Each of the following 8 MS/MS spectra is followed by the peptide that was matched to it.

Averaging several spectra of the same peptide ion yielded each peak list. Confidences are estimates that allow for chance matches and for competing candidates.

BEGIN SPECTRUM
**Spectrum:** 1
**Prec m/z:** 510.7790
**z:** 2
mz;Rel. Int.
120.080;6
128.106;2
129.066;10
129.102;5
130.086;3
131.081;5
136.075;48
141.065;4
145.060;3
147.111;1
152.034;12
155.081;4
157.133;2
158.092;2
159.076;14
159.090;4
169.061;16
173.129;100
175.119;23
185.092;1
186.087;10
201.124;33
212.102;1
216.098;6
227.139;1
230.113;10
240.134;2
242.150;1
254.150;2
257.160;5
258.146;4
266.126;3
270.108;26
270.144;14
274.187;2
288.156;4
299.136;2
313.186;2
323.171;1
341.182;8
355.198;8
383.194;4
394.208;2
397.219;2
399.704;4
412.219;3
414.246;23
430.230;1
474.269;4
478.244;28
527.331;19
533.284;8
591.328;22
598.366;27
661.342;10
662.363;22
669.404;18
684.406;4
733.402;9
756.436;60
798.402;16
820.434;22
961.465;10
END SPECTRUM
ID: SLSAALGM(ox)VR
Match probability: 0.99
Next best: -
Chemical formula: C42H77N13O14S
Matched peaks: 131.08 [int(SA-CO)], 141.07 [int(SA-H2O)], 158.09 [y1-NH3], 159.08 [int(SA)], 173.13 [a2], 175.12 [y1], 201.12 [b2], 212.10 [int(SAA-H2O)], 230.11 [int(SAA)], 242.15 [int(ALG)], 257.16 [y2-NH3], 270.14 [b3-H2O], 274.19 [y2], 288.16 [b3], 313.19 [int(AALG)], 323.17 [y6-NH3++], 341.18 [b4-H2O], 412.22 [b5-H2O], 414.25 [y4-CH4SO], 430.23 [b5], 478.24 [y4], 527.33 [y5-CH4SO], 591.33 [y5], 598.37 [y6-CH4SO], 662.36 [y6], 669.40 [y7-CH4SO], 733.40 [y7], 756.44 [y8-CH4SO], 820.43 [y8]

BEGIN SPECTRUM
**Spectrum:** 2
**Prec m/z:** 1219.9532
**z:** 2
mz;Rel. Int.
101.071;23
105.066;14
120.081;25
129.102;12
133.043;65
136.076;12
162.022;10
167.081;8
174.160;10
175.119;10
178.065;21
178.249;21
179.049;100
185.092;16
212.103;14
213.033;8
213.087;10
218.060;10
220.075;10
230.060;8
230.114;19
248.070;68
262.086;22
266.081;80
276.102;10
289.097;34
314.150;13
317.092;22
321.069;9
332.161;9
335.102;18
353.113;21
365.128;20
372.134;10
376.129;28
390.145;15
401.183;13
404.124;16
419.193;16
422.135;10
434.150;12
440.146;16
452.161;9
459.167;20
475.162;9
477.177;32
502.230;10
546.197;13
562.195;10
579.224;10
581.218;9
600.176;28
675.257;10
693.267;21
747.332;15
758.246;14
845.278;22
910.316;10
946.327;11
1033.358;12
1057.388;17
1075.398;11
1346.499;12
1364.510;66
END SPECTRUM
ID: SC(cam)QTSFC(cam)GFPSFSTSGTC(cam)SSSC(cam)
Match probability: 0.99
Next best: -
Chemical formula: C97H143N27O39S4
Matched peaks: 101.07 [imm(Q)], 120.08 [imm(F)], 133.04 [imm(C(cam))], 167.08 [int(PS-H2O)], 179.05 [y1], 185.09 [int(PS)], 212.10 [int(QT-H2O)], 218.06 [int(C(cam)G)], 220.08 [a2], 230.06 [b2-H2O], 230.11 [int(QT)], 248.07 [b2], 262.09 [int(TC(cam))], 266.08 [y2], 289.10 [int(C(cam)Q)], 314.15 [int(FPS-H2O)], 332.16 [int(FPS)], 335.10 [y3-H2O], 353.11 [y3], 365.13 [int(FC(cam)G)], 372.13 [int(C(cam)QT-H2O)], 376.13 [b3], 390.15 [int(C(cam)QT)], 419.19 [int(PSFS)], 422.14 [y4-H2O], 440.15 [y4], 452.16 [int(SFC(cam)G)], 459.17 [b4-H2O], 477.18 [b4], 546.20 [b5-H2O], 600.18 [y5], 693.27 [b6-H2O], 758.25 [y7], 845.28 [y8], 910.32 [b8-H2O], 946.33 [y9], 1033.36 [y10], 1057.39 [b9-H2O], 1075.40 [b9], 1346.50 [y13-H2O], 1364.51 [y13]

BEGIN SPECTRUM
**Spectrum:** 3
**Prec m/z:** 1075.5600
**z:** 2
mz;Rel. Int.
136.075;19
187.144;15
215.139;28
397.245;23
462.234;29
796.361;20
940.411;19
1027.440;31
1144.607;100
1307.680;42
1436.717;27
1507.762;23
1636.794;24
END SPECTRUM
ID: TLVTVEAEYPFNQSPVVTR
Match probability: 0.90
Next best: -
Chemical formula: C97H152N24O31
Matched peaks: 136.08 [imm(Y)], 187.14 [a2], 215.14 [b2], 397.25 [b4-H2O], 1144.61 [y10], 1307.68 [y11], 1436.72 [y12], 1507.76 [y13], 1636.79 [y14]

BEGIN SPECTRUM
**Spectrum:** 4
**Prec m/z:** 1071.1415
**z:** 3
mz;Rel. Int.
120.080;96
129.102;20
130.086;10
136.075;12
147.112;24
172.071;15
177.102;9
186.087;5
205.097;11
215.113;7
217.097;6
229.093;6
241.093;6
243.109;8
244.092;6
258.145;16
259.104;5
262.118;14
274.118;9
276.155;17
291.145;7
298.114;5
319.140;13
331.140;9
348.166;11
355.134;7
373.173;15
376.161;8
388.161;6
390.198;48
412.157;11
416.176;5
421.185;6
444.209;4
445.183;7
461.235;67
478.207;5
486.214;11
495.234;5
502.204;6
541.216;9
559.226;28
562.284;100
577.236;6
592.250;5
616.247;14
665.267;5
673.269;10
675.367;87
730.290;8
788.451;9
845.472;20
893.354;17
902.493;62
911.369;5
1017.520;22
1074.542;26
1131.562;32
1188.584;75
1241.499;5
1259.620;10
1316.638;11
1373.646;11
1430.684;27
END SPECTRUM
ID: GGGSGGGFGGGYGSGFGGFGGFGGGAGGGDGGILTANEK
Match probability: 0.99
Next best: -
Chemical formula: C138H195N41O49
Matched peaks: 120.08 [imm(F)], 129.10 [y1-H2O], 130.09 [y1-NH3], 136.08 [imm(Y)], 147.11 [y1], 172.07 [b3], 177.10 [int(GF-CO)], 186.09 [int(AN)], 205.10 [int(GF)], 241.09 [b4-H2O], 243.11 [int(GGGA)], 244.09 [int(NE)], 258.15 [y2-H2O], 259.10 [b4], 262.12 [int(GGF)], 276.16 [y2], 298.11 [b5-H2O], 319.14 [int(GGGF)], 355.13 [b6-H2O], 373.17 [y3-NH3], 390.20 [y3], 412.16 [b7-H2O], 416.18 [int(TANE)], 444.21 [y4-NH3], 461.24 [y4], 559.23 [b8-H2O], 562.28 [y5], 577.24 [b8], 616.25 [b9-H2O], 673.27 [b10-H2O], 675.37 [y6], 730.29 [b11-H2O], 788.45 [y7], 845.47 [y8], 893.35 [b12-H2O], 902.49 [y9], 911.37 [b12], 1017.52 [y10], 1074.54 [y11], 1131.56 [y12], 1188.58 [y13], 1241.50 [b16-H2O], 1259.62 [y14], 1316.64 [y15], 1430.68 [y17]

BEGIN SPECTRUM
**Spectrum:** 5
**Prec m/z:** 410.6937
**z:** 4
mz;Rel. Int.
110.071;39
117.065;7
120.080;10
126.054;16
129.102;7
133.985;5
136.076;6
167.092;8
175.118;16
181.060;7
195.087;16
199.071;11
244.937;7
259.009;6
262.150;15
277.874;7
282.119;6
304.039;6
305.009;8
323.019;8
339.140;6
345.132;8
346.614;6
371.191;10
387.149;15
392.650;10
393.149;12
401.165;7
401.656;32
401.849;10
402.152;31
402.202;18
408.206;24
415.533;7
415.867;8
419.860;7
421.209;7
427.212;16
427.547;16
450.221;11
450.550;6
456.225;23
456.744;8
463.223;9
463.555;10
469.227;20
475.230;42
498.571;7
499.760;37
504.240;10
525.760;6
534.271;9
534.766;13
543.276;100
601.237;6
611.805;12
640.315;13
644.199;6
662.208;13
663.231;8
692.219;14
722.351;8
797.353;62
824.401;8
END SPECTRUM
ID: ESGSGHSSGLGHRESR
Match probability: 0.99
Next best: -
Chemical formula: C63H102N26O26
Matched peaks: 110.07 [imm(H)], 167.09 [int(GH-CO)], 175.12 [y1], 195.09 [int(GH)], 199.07 [b2-H2O], 262.15 [y2], 282.12 [int(SGH)], 339.14 [int(GSGH)], 371.19 [y6++], 408.21 [y11+++], 427.21 [y12+++], 427.55 [y12+++ isotope], 456.23 [y13+++], 475.23 [y14+++], 499.76 [y9++], 504.24 [y15+++], 534.27 [y10-H2O++], 534.77 [y10-NH3++], 543.28 [y10++], 611.81 [y11++], 640.32 [y12++]

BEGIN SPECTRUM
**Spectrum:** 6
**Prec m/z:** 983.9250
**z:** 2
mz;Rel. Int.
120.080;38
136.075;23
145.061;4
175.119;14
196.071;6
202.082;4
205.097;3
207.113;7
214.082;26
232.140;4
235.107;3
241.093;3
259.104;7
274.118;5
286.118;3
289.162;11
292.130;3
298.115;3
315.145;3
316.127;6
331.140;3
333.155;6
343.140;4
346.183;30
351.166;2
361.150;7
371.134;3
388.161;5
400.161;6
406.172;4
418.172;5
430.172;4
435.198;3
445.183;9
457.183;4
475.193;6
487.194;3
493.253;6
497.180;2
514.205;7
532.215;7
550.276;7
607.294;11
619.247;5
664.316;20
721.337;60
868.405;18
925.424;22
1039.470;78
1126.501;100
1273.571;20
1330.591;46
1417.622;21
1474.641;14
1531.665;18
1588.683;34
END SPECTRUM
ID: GSSFGGGSGFSGGGFGGGGFGGGR
Match probability: 0.99
Next best: -
Chemical formula: C84H115N27O29
Matched peaks: 120.08 [imm(F)], 145.06 [b2], 175.12 [y1], 202.08 [int(GGS)], 205.10 [int(FG)], 207.11 [int(SF-CO)], 214.08 [b3-H2O], 232.14 [y2], 235.11 [int(SF)], 259.10 [int(GGGS)], 274.12 [int(SFG-H2O)], 289.16 [y3], 292.13 [int(SFG)], 346.18 [y4], 361.15 [b4-H2O], 418.17 [b5-H2O], 475.19 [b6-H2O], 493.25 [y5], 532.22 [b7-H2O], 550.28 [y6], 607.29 [y7], 619.25 [b8-H2O], 664.32 [y8], 721.34 [y9], 868.41 [y10], 925.42 [y11], 1039.47 [y13], 1126.50 [y14], 1273.57 [y15], 1330.59 [y16], 1531.67 [y19], 1588.68 [y20]

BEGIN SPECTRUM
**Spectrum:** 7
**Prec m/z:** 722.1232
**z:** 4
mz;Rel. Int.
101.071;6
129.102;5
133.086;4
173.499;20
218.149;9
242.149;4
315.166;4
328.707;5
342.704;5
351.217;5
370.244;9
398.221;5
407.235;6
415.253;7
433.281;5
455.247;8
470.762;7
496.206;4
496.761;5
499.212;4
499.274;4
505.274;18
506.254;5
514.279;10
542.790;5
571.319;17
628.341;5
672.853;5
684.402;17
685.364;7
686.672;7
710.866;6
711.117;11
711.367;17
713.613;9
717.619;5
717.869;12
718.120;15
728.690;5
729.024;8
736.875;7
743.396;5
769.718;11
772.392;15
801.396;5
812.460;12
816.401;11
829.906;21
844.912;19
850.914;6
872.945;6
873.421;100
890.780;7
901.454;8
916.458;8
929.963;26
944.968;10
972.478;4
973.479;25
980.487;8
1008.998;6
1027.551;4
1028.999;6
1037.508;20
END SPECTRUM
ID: KQISNLQQSISDAEQRGENALKDAKN
Match probability: 0.90
Next best: -
Chemical formula: C118H201N39O45
Matched peaks: 101.07 [imm(Q)], 242.15 [int(QI)], 315.17 [y3-NH3], 342.70 [b6++], 370.24 [b3], 398.22 [b7-NH3++], 470.76 [b8++], 505.27 [b9-H2O++], 514.28 [b9++], 571.32 [b5], 684.40 [b6], 717.62 [prec-H2O++++], 717.87 [prec-NH3++++], 718.12 [prec-NH3++++ isotope], 736.88 [y13++], 772.39 [y14++], 812.46 [b7], 829.91 [y15++], 873.42 [y16++], 929.96 [y17++], 973.48 [y18++], 1027.55 [b9], 1029.00 [y19-NH3++], 1037.51 [y19++]

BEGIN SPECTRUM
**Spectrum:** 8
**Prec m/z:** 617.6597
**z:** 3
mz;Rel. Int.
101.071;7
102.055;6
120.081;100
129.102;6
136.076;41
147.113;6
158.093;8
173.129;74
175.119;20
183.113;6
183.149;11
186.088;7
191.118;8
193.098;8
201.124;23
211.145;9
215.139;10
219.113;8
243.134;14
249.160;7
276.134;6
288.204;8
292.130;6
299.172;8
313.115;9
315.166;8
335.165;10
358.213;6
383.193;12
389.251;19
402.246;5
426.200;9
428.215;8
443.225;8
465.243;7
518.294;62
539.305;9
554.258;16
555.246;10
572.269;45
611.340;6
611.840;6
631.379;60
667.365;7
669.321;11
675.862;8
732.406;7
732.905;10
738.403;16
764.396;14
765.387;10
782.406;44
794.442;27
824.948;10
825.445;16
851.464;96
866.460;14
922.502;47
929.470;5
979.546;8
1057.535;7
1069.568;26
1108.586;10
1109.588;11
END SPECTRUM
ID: QSNLEPLFAGYIETLR
Match probability: 0.99
Next best: -
Chemical formula: C84H131N21O26
Matched peaks: 101.07 [a1], 102.06 [imm(E)], 120.08 [imm(F)], 136.08 [imm(Y)], 158.09 [y1-NH3], 175.12 [y1], 183.15 [int(PL-CO)], 191.12 [int(FA-CO)], 211.15 [int(PL)], 215.14 [int(TL)], 219.11 [int(FA)], 243.13 [int(LE)], 276.13 [int(FAG)], 288.20 [y2], 292.13 [int(AGY)], 313.12 [b3-NH3], 315.17 [int(SNL)], 358.21 [int(PLF)], 389.25 [y3], 426.20 [b4-NH3], 443.23 [b4], 518.29 [y4], 554.26 [b5-H2O], 555.25 [b5-NH3], 572.27 [b5], 631.38 [y5], 669.32 [b6], 764.40 [b7-H2O], 765.39 [b7-H2O isotope], 782.41 [b7], 794.44 [y6], 851.46 [y7], 922.50 [y8], 929.47 [b8], 1057.54 [b10], 1069.57 [y9]

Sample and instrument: Species: Homo sapiens. Fragmentation | HCD.